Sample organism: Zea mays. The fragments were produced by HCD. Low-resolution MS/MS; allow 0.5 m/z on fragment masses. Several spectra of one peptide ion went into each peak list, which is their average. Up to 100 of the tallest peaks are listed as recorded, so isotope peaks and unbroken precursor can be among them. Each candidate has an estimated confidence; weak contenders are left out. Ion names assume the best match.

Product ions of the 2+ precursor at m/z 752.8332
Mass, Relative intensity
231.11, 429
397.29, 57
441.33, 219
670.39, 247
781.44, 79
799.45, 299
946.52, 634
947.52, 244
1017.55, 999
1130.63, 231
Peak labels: 441.33 = y3 | 670.39 = y5 | 799.45 = y6 | 946.52 = y7 | 1017.55 = y8 | 1130.63 = y9 | 231.11 = b2 | 781.44 = y6-H2O | 947.52 = y7 iso1
Interpretation: DDGSIAFENDFFK, probability 99%
Mods: none | Explained intensity: 98% | Bond coverage: 7 of 12 | Order taken from the database: G3-S4, N9-D10, F11-K13